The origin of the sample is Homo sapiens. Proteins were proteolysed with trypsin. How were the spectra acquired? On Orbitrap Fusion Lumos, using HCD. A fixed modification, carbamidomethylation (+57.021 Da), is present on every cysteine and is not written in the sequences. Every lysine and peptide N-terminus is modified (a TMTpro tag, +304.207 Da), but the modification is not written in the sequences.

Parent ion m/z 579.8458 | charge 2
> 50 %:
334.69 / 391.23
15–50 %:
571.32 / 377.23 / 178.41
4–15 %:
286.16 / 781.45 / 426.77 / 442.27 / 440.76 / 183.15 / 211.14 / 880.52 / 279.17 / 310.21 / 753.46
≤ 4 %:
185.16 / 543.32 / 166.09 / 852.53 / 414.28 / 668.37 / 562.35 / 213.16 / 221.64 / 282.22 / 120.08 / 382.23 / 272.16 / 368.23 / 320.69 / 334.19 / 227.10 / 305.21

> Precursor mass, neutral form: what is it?
Take the m/z, subtract 1.00728, multiply what remains by 2, and you get 1157.677 Da.

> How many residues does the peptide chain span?
7 residues in total.

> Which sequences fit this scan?
HEPLVLF (firm)

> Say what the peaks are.
imm. F 120.08
y1 166.09
int(PL-CO) 183.15
int(LV-CO) 185.16
int(PL) 211.14
int(LV) 213.16
int(EP) 227.10
y2 279.17
tag ion 305.21
int(PLV) 310.21
b4-H2O²⁺ 382.23
b4²⁺ 391.23
a1 414.28
b5²⁺ 440.76
b1 442.27
a2 543.32
b2 571.32
b3 668.37
a4 753.46
b4 781.45
a5 852.53
b5 880.52

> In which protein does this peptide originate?
Transcription intermediary factor 1-beta (TRIM28, Q13263), residues 214 to 220.

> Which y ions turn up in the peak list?
y1 and y2.

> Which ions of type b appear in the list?
b1, b2, b3, b4 and b5.